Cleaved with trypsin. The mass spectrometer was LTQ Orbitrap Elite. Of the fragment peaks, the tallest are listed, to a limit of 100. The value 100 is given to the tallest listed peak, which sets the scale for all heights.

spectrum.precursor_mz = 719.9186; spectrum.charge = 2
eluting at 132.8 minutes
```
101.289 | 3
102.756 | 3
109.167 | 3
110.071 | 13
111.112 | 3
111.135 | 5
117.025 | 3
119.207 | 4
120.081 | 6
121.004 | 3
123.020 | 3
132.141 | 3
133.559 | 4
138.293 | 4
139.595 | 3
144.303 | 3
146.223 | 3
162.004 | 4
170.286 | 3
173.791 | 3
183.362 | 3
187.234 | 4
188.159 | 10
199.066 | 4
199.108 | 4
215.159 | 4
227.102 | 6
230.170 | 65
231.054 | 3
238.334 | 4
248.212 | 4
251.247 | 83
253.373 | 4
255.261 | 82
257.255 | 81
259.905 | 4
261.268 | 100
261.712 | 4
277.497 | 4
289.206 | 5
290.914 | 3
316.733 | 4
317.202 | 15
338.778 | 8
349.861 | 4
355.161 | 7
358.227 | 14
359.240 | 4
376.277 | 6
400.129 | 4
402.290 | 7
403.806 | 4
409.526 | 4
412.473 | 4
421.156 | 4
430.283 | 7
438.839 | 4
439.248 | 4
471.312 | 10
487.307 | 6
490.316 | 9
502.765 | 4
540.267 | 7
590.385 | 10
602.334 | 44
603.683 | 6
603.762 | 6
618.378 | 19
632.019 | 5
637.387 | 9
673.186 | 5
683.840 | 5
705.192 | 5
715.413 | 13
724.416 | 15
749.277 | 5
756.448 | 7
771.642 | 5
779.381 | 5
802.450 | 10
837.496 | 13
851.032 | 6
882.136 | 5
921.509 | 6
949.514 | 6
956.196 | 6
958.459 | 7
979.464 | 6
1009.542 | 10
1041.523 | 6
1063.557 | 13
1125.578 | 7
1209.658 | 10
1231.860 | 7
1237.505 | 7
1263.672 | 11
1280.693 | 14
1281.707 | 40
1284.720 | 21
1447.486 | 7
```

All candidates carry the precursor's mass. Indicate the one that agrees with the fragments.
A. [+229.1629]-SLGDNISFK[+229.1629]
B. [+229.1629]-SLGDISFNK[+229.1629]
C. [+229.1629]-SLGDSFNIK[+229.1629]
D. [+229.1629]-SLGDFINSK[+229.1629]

Answer B: [+229.1629]-SLGDISFNK[+229.1629]. The matched b and y ions number 8 for A, 14 for B, 8 for C and 8 for D.

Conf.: 0.99
Fragment matches:
120.081,imm. F
230.170,tag ion
289.206,a1
317.202,b1
376.277,y1
402.290,a2
430.283,b2
487.307,b3
490.316,y2
602.334,b4
637.387,y3
715.413,b5
724.416,y4
802.450,b6
837.496,y5
949.514,b7
1009.542,y7
1063.557,b8